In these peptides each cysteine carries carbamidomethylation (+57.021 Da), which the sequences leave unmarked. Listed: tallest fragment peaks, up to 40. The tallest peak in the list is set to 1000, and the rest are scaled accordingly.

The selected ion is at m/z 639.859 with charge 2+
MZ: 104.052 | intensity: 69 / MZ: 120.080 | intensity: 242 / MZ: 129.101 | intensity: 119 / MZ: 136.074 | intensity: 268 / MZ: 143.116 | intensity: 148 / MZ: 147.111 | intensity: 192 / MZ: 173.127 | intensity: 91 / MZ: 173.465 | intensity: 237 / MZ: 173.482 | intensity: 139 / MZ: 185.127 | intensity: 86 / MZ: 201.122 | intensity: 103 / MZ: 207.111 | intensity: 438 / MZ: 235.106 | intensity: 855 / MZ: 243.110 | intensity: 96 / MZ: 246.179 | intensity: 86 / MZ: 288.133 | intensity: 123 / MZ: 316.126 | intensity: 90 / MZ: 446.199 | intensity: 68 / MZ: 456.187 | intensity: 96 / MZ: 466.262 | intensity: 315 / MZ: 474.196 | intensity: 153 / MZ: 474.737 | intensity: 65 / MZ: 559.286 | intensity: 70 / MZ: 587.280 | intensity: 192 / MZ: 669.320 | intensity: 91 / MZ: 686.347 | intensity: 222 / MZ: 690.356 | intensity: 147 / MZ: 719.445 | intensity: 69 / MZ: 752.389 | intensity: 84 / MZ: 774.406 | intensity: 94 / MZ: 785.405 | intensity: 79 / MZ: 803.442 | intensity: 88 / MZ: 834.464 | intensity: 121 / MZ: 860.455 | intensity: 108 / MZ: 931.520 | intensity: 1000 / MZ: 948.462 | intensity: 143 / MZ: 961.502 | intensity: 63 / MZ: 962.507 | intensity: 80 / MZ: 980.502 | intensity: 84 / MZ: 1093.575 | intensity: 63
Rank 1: YAIPDNFLVVK
Est. probability: 99%
Mods: none; Elemental formula: C62H95N13O16; Matched intensity: 63%; Bonds covered: 6 of 10; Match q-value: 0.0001; Protein: Wings apart-like protein homolog (ROHU_036251, A0A498NCJ1); Residues: 587-597; Organism: Labeo rohita
Peaks accounted for: 120.080 Imm-F, 129.101 y1-H2O, 136.074 Imm-Y, 147.111 y1, 185.127 int. AI, 207.111 a2, 235.106 b2, 246.179 y2, 466.262 y8++, 474.196 int. PDNF, 587.280 int. PDNFL, 686.347 int. PDNFLV, 719.445 y6, 834.464 y7, 931.520 y8

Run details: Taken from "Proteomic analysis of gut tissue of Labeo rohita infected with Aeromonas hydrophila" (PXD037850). The sample is from Labeo rohita. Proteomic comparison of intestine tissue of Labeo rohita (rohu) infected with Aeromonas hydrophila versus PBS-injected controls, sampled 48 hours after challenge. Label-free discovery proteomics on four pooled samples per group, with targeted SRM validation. Sample conditions: material: intestine tissue; treatment: vehicle (PBS injection); time: 48 hours post infection. For digestion, trypsin was used. The fragmentation method was HCD, and the measurements were made on Orbitrap Fusion.